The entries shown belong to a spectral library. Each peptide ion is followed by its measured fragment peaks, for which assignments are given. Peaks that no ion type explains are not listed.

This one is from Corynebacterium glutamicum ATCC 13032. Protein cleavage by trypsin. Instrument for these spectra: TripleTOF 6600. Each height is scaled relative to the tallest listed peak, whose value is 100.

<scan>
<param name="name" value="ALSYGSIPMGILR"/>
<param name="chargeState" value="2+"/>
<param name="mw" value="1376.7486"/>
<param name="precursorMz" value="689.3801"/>
<peak_mz>112.086 136.078 157.134 175.119 286.122 589.352 686.399 886.512 943.543 1106.612</peak_mz>
<relInt>16 49 60 49 41 19 100 19 64 30</relInt>
<ion>"immonium R-NH3" "immonium Y" "a2" "y1" "internal PMG" "y5" "y6" "y8" "y9" "y10"</ion>
</scan>
Estimated confidence: 99%

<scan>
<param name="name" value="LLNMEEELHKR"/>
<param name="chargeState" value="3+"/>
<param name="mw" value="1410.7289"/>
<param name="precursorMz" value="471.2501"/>
<peak_mz>110.071 175.121 199.182 218.095 243.133 246.092 266.161 303.212 423.242 440.271 553.362 682.400 793.416 811.447 923.466 940.484 1071.516</peak_mz>
<relInt>34 81 81 26 40 23 29 19 32 45 43 58 26 85 24 100 18</relInt>
<ion>"immonium H" "y1" "a2" "internal NM-CO" "internal EL" "internal NM" "internal HK" "y2" "y3-NH3" "y3" "y4" "y5" "y6-H2O" "y6" "y7-NH3" "y7" "y8"</ion>
</scan>
Estimated confidence: 99%

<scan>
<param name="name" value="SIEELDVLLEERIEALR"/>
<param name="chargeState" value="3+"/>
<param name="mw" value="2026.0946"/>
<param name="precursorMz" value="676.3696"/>
<peak_mz>173.129 175.119 201.125 229.121 259.095 359.239 488.286 849.479 869.485 886.516 998.516 1111.615 1128.627 1224.693 1340.787 1455.813</peak_mz>
<relInt>100 19 13 5 11 9 6 6 11 6 10 21 7 7 13 14</relInt>
<ion>"a2" "y1" "b2" "internal LD" "internal EE" "y3" "y4" "y14 2+" "y7-NH3" "y7" "y8-NH3" "y9-NH3" "y9" "y10-NH3" "y11" "y12"</ion>
</scan>
Estimated confidence: 99%

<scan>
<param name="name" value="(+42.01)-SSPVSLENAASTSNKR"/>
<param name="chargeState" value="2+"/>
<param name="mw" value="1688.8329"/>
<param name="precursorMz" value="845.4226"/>
<peak_mz>158.094 175.121 197.131 199.072 296.128 303.215 314.137 413.208 482.233 487.260 605.337 675.351 692.372 763.411 834.439 931.470 948.486 1059.519 1060.510 1077.537 1173.590 1190.608 1260.616 1277.644 1376.718 1473.747</peak_mz>
<relInt>11 43 24 11 32 14 31 17 17 11 19 12 39 63 52 27 87 36 18 90 11 51 31 100 21 13</relInt>
<ion>"y1-NH3" "y1" "internal PV" "b2-H2O" "b3-H2O" "y2" "b3" "b4" "b5-H2O" "y4-NH3" "y5" "y6-NH3" "y6" "y7" "y8" "y9-NH3" "y9" "y10-H2O" "y10-NH3" "y10" "y11-NH3" "y11" "y12-NH3" "y12" "y13" "y14"</ion>
</scan>
Estimated confidence: 99%